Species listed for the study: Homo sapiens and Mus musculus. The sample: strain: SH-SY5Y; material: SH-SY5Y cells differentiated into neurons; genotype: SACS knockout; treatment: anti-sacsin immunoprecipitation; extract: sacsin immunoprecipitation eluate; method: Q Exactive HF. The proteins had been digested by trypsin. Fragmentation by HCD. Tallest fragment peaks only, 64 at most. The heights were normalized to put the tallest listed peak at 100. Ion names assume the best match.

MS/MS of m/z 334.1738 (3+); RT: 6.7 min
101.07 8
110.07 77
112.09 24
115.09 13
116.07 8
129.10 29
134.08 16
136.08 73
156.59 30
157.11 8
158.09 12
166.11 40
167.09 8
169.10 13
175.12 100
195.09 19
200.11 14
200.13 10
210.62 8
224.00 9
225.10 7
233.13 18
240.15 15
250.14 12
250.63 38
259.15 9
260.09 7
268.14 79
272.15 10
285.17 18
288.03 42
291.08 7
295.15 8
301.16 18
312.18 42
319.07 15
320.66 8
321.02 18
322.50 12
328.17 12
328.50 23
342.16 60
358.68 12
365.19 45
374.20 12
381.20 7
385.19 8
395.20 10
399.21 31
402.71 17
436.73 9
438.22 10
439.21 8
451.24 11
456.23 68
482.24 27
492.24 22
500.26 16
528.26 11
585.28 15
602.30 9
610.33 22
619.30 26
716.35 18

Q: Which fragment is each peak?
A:
175.12,y1 +R
312.18,y2 +H
156.59,y2++
399.21,y3 +S
200.11,y3++
456.23,y4 +G
619.30,y5 +Y
716.35,y6 +P
358.68,y6++
436.73,y7++ +R
285.17,b2 +QR
602.30,b5 +PYG
157.11,y1-H2O
158.09,y1-NH3
295.15,y2-NH3
381.20,y3-H2O
438.22,y4-H2O
439.21,y4-NH3
268.14,b2-NH3
134.08,b2-H2O++
365.19,b3-NH3
528.26,b4-NH3
585.28,b5-NH3
101.07,a1
328.17,p-H2O+++
328.50,p-NH3+++
225.10,internal SH
110.07,imm. H
112.09,imm. R-NH3
136.08,imm. Y

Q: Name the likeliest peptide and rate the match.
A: QRPYGSHR (99%)

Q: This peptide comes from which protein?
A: Desmoplakin (DSP, P15924, Homo sapiens), residues 1944 to 1951 (other genes whose proteins hold it: 1).

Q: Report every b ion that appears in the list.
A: b2 and b5.

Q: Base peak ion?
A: That peak, m/z 175.12, is y1: the last residue (R), charge 1+.

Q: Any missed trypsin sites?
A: Missed cleavages: none.